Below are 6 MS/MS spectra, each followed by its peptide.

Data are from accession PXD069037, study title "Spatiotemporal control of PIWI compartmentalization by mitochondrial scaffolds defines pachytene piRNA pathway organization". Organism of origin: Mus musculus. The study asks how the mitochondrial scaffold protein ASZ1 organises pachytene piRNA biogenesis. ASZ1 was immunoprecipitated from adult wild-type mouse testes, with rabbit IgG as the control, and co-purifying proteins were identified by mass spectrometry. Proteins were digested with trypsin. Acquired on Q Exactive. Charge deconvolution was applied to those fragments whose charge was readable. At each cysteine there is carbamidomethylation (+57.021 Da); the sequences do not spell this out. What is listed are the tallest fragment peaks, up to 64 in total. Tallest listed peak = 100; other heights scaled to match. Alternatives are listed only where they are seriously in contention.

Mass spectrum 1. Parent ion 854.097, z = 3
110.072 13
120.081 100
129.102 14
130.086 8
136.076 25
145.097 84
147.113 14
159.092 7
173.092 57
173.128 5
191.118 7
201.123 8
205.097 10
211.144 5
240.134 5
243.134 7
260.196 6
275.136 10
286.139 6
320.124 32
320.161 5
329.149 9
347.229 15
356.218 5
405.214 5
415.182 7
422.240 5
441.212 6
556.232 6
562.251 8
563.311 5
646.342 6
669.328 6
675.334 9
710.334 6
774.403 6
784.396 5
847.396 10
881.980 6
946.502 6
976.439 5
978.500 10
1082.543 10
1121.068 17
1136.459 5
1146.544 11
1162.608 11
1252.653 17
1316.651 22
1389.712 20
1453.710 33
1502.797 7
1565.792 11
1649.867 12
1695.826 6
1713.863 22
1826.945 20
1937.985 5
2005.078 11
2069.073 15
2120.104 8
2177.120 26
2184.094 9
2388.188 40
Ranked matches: {"TAFGDLEIFLHGLGLEHM[Oxidation]TDSLK": 0.99}
Source protein: Ankyrin repeat, SAM and basic leucine zipper domain-containing protein 1 (Asz1, Q8VD46)
Fragment annotation:
110.072 13 imm. H
120.081 100 imm. F
129.102 14 y1-H2O
130.086 8 y1-NH3
136.076 25 n/a
145.097 84 a2
147.113 14 y1
159.092 7 n/a
173.092 57 b2
173.128 5 internal-SL-CO
191.118 7 n/a
201.123 8 internal-SL
205.097 10 internal-FG
211.144 5 n/a
240.134 5 n/a
243.134 7 internal-LE
260.196 6 y2
275.136 10 n/a
286.139 6 internal-GDL
320.124 32 internal-FGD
320.161 5 b3
329.149 9 n/a
347.229 15 y3
356.218 5 internal-LEI
405.214 5 n/a
415.182 7 internal-GDLE
422.240 5 n/a
441.212 6 n/a
556.232 6 n/a
562.251 8 n/a
563.311 5 n/a
646.342 6 y6-CH4SO
669.328 6 n/a
675.334 9 n/a
710.334 6 y6
774.403 6 n/a
784.396 5 n/a
847.396 10 y7
881.980 6 n/a
946.502 6 y17-CH4SO++
976.439 5 y8
978.500 10 y17++
1082.543 10 y10-CH4SO
1121.068 17 y20++
1136.459 5 n/a
1146.544 11 y10
1162.608 11 n/a
1252.653 17 y12-CH4SO
1316.651 22 y12
1389.712 20 y13-CH4SO
1453.710 33 y13
1502.797 7 y14-CH4SO
1565.792 11 n/a
1649.867 12 y15-CH4SO
1695.826 6 n/a
1713.863 22 n/a
1826.945 20 y16
1937.985 5 y17-H2O
2005.078 11 y18-CH4SO
2069.073 15 y18
2120.104 8 y19-CH4SO
2177.120 26 y20-CH4SO
2184.094 9 y19
2388.188 40 y21

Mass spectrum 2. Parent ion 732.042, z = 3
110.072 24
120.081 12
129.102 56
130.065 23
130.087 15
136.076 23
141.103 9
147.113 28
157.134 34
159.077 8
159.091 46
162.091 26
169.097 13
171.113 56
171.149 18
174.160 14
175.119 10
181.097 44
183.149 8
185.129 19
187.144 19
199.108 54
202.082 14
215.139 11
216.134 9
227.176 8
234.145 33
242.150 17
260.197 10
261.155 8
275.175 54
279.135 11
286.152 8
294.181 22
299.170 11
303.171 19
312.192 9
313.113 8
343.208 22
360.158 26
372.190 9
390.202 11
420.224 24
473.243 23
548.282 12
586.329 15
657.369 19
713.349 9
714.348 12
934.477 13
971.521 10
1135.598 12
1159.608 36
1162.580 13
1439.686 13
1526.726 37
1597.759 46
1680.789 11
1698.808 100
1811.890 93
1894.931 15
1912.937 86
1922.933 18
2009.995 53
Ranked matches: {"LAPTLTASNYLDRTEQWSK": 0.99}
Source protein: Complement C4-B (C4b, P01029)
Fragment annotation:
110.072 24 n/a
120.081 12 n/a
129.102 56 y1-H2O
130.065 23 n/a
130.087 15 y1-NH3
136.076 23 imm. Y
141.103 9 internal-AP-CO
147.113 28 y1
157.134 34 a2
159.077 8 internal-AS
159.091 46 imm. W
162.091 26 n/a
169.097 13 internal-AP
171.113 56 internal-PT-CO
171.149 18 n/a
174.160 14 n/a
175.119 10 n/a
181.097 44 internal-PT-H2O
183.149 8 n/a
185.129 19 b2
187.144 19 internal-TL-CO
199.108 54 internal-PT
202.082 14 internal-SN
215.139 11 internal-TL
216.134 9 y2-H2O
227.176 8 n/a
234.145 33 y2
242.150 17 n/a
260.197 10 n/a
261.155 8 n/a
275.175 54 n/a
279.135 11 n/a
286.152 8 n/a
294.181 22 internal-PTL-H2O
299.170 11 n/a
303.171 19 n/a
312.192 9 internal-PTL
313.113 8 n/a
343.208 22 n/a
360.158 26 n/a
372.190 9 n/a
390.202 11 n/a
420.224 24 y3
473.243 23 n/a
548.282 12 y4
586.329 15 n/a
657.369 19 n/a
713.349 9 n/a
714.348 12 n/a
934.477 13 y7
971.521 10 n/a
1135.598 12 n/a
1159.608 36 n/a
1162.580 13 y9
1439.686 13 y11
1526.726 37 y12
1597.759 46 y13
1680.789 11 y14-H2O
1698.808 100 y14
1811.890 93 y15
1894.931 15 y16-H2O
1912.937 86 y16
1922.933 18 n/a
2009.995 53 y17

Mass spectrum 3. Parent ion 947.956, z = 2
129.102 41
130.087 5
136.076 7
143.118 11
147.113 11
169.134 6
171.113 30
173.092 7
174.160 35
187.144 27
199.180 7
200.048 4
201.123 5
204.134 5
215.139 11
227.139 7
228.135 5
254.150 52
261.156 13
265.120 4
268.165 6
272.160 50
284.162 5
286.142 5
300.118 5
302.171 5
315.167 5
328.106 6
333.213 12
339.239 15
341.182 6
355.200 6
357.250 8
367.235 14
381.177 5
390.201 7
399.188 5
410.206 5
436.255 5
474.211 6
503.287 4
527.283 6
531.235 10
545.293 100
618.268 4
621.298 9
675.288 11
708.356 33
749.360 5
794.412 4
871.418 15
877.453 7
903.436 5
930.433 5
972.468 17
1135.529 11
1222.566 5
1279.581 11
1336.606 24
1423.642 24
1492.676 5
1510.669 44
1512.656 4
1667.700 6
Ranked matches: {"VATISSGGSYTYYPDSVK": 0.99}
Fragment annotation:
129.102 41 y1-H2O
130.087 5 y1-NH3
136.076 7 imm. Y
143.118 11 a2
147.113 11 y1
169.134 6 n/a
171.113 30 b2
173.092 7 internal-AT
174.160 35 n/a
187.144 27 internal-TI-CO
199.180 7 n/a
200.048 4 n/a
201.123 5 internal-IS
204.134 5 n/a
215.139 11 internal-TI
227.139 7 n/a
228.135 5 n/a
254.150 52 b3-H2O
261.156 13 n/a
265.120 4 internal-YT
268.165 6 n/a
272.160 50 b3
284.162 5 internal-TIS-H2O
286.142 5 n/a
300.118 5 internal-PDS
302.171 5 internal-TIS
315.167 5 n/a
328.106 6 n/a
333.213 12 y3
339.239 15 n/a
341.182 6 n/a
355.200 6 n/a
357.250 8 n/a
367.235 14 b4-H2O
381.177 5 n/a
390.201 7 n/a
399.188 5 internal-PDSV
410.206 5 n/a
436.255 5 n/a
474.211 6 n/a
503.287 4 n/a
527.283 6 y5-H2O
531.235 10 n/a
545.293 100 y5
618.268 4 n/a
621.298 9 n/a
675.288 11 n/a
708.356 33 y6
749.360 5 n/a
794.412 4 n/a
871.418 15 y7
877.453 7 n/a
903.436 5 n/a
930.433 5 n/a
972.468 17 y8
1135.529 11 y9
1222.566 5 y10
1279.581 11 y11
1336.606 24 y12
1423.642 24 y13
1492.676 5 n/a
1510.669 44 y14
1512.656 4 n/a
1667.700 6 n/a

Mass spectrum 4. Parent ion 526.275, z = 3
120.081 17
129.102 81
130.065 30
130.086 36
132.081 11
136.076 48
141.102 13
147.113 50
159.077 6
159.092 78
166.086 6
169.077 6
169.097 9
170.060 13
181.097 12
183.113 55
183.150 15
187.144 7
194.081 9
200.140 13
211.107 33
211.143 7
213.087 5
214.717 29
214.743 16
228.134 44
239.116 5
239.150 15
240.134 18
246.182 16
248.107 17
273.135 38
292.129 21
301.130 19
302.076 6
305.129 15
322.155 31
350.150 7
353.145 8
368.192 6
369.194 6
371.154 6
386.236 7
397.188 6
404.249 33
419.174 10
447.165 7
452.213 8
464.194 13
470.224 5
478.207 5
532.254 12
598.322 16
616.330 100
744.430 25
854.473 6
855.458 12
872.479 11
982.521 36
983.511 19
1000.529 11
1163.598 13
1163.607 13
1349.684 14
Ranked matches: {"LNWYQQKPDGTVK": 0.99}
Fragment annotation:
120.081 17 n/a
129.102 81 y1-H2O
130.065 30 n/a
130.086 36 y1-NH3
132.081 11 n/a
136.076 48 imm. Y
141.102 13 n/a
147.113 50 y1
159.077 6 internal-GT
159.092 78 imm. W
166.086 6 n/a
169.077 6 n/a
169.097 9 n/a
170.060 13 n/a
181.097 12 n/a
183.113 55 n/a
183.150 15 n/a
187.144 7 n/a
194.081 9 n/a
200.140 13 a2
211.107 33 b2-NH3
211.143 7 n/a
213.087 5 internal-PD
214.717 29 n/a
214.743 16 n/a
228.134 44 b2
239.116 5 n/a
239.150 15 n/a
240.134 18 n/a
246.182 16 y2
248.107 17 n/a
273.135 38 internal-NW-CO
292.129 21 internal-YQ
301.130 19 internal-NW
302.076 6 n/a
305.129 15 n/a
322.155 31 internal-WY-CO
350.150 7 internal-WY
353.145 8 n/a
368.192 6 n/a
369.194 6 n/a
371.154 6 internal-PDGT
386.236 7 y4-H2O
397.188 6 b3-NH3
404.249 33 y4
419.174 10 n/a
447.165 7 n/a
452.213 8 n/a
464.194 13 internal-NWY
470.224 5 internal-PDGTV
478.207 5 internal-WYQ
532.254 12 n/a
598.322 16 y6-H2O
616.330 100 y6
744.430 25 y7
854.473 6 y8-H2O
855.458 12 y8-NH3
872.479 11 y8
982.521 36 y9-H2O
983.511 19 y9-NH3
1000.529 11 n/a
1163.598 13 n/a
1163.607 13 y10
1349.684 14 y11

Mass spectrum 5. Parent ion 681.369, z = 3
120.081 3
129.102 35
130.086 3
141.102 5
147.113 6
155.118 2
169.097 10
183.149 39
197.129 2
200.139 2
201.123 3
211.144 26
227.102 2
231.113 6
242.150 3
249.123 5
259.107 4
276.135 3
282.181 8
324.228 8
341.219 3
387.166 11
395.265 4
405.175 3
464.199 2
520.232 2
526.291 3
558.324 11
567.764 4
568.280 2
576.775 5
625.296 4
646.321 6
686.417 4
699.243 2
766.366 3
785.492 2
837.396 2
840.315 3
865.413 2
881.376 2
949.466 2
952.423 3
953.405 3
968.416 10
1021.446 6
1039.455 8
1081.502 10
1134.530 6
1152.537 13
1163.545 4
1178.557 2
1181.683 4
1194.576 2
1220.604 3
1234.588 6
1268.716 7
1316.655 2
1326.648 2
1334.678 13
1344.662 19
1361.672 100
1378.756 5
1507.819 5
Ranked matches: {"EFQLQQSGPELVKPGASVK": 0.90}
Source protein: Immunoglobulin heavy variable 1-39 (Ighv1-39, A0A075B5V5)
Fragment annotation:
120.081 3 imm. F
129.102 35 y1-H2O
130.086 3 y1-NH3
141.102 5 n/a
147.113 6 y1
155.118 2 n/a
169.097 10 n/a
183.149 39 n/a
197.129 2 n/a
200.139 2 n/a
201.123 3 n/a
211.144 26 n/a
227.102 2 n/a
231.113 6 n/a
242.150 3 n/a
249.123 5 a2
259.107 4 b2-H2O
276.135 3 n/a
282.181 8 n/a
324.228 8 n/a
341.219 3 n/a
387.166 11 b3-H2O
395.265 4 n/a
405.175 3 b3
464.199 2 n/a
520.232 2 n/a
526.291 3 n/a
558.324 11 y6
567.764 4 n/a
568.280 2 n/a
576.775 5 n/a
625.296 4 n/a
646.321 6 b5
686.417 4 y7
699.243 2 n/a
766.366 3 n/a
785.492 2 y8
837.396 2 n/a
840.315 3 n/a
865.413 2 n/a
881.376 2 n/a
949.466 2 n/a
952.423 3 n/a
953.405 3 n/a
968.416 10 n/a
1021.446 6 n/a
1039.455 8 n/a
1081.502 10 n/a
1134.530 6 n/a
1152.537 13 n/a
1163.545 4 n/a
1178.557 2 n/a
1181.683 4 y12
1194.576 2 n/a
1220.604 3 n/a
1234.588 6 n/a
1268.716 7 y13
1316.655 2 n/a
1326.648 2 n/a
1334.678 13 n/a
1344.662 19 n/a
1361.672 100 n/a
1378.756 5 y14-H2O
1507.819 5 y15-NH3

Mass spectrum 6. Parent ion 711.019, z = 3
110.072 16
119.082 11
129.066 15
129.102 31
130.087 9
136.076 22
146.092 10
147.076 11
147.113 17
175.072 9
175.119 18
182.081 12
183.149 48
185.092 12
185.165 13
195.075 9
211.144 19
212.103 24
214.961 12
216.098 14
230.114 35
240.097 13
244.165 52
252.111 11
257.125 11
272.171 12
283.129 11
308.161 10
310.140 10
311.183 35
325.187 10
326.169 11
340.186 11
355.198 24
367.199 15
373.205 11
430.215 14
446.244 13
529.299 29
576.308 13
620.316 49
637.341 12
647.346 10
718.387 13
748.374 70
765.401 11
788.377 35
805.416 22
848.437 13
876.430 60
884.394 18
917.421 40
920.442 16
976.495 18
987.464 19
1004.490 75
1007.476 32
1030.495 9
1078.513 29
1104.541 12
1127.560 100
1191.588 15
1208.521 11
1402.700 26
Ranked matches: {"GPRPPN[Deamidated]QQQPIEGSDGVEPK": 0.95}
Source protein: Y-box-binding protein 2 (Ybx2, Q9Z2C8)
Fragment annotation:
110.072 16 n/a
119.082 11 n/a
129.066 15 n/a
129.102 31 y1-H2O
130.087 9 y1-NH3
136.076 22 n/a
146.092 10 n/a
147.076 11 n/a
147.113 17 y1
175.072 9 n/a
175.119 18 n/a
182.081 12 n/a
183.149 48 internal-PI-CO
185.092 12 n/a
185.165 13 n/a
195.075 9 n/a
211.144 19 internal-PI
212.103 24 n/a
214.961 12 n/a
216.098 14 n/a
230.114 35 n/a
240.097 13 n/a
244.165 52 y2
252.111 11 n/a
257.125 11 internal-QQ
272.171 12 n/a
283.129 11 n/a
308.161 10 internal-VEP-H2O
310.140 10 internal-PPN[Deamidated]
311.183 35 b3
325.187 10 n/a
326.169 11 internal-VEP
340.186 11 internal-PIE
355.198 24 y3-H2O
367.199 15 n/a
373.205 11 y3
430.215 14 n/a
446.244 13 n/a
529.299 29 y5
576.308 13 n/a
620.316 49 b6
637.341 12 n/a
647.346 10 n/a
718.387 13 n/a
748.374 70 b7
765.401 11 n/a
788.377 35 y8
805.416 22 n/a
848.437 13 a8
876.430 60 b8
884.394 18 n/a
917.421 40 y9
920.442 16 n/a
976.495 18 a9
987.464 19 b9-NH3
1004.490 75 b9
1007.476 32 n/a
1030.495 9 n/a
1078.513 29 n/a
1104.541 12 n/a
1127.560 100 y11
1191.588 15 n/a
1208.521 11 n/a
1402.700 26 n/a